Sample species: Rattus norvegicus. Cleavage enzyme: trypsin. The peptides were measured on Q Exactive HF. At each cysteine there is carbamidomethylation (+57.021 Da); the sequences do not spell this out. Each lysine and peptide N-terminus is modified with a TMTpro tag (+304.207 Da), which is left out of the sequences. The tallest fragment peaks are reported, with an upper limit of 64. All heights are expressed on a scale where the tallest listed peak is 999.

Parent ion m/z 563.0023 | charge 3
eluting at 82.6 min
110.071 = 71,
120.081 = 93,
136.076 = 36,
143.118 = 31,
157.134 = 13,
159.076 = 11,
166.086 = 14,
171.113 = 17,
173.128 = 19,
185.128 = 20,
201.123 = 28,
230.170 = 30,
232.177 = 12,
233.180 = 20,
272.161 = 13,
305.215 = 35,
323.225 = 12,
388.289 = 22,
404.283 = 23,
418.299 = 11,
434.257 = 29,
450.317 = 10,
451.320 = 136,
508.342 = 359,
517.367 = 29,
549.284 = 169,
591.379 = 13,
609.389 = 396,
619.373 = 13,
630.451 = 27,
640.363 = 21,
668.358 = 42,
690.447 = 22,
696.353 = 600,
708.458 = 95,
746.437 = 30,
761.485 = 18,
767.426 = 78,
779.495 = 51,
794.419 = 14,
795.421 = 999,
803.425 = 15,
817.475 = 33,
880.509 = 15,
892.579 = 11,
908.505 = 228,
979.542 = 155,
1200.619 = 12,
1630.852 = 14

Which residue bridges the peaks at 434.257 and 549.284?
Gap 115.027: aspartate (D), residue mass 115.027.

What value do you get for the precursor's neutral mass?
1685.985 Da; that is (m/z − 1.00728) times 3.

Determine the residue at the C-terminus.
It is lysine (K).

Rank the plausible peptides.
{"EDFVLAVTGK": 0.99}

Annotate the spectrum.
451.320 y(1), 508.342 y(2), 609.389 y(3), 708.458 y(4), 779.495 y(5), 892.579 y(6), 434.257 b(1), 549.284 b(2), 696.353 b(3), 795.421 b(4), 908.505 b(5), 979.542 b(6), 591.379 y(3)-H2O, 690.447 y(4)-H2O, 761.485 y(5)-H2O, 668.358 a(3), 767.426 a(4), 880.509 a(5), 143.118 AV-CO internal, 157.134 LA-CO internal, 159.076 TG internal, 171.113 AV internal, 173.128 VT-CO internal, 185.128 LA internal, 201.123 VT internal, 272.161 AVT internal, 120.081 Imm-F, 305.215 tag ion

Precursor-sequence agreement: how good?
The calculated m/z comes out at 563.0022, for an error of +0.1 ppm.

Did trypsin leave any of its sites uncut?
The peptide contains none.

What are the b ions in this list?
b1, b2, b3, b4, b5 and b6.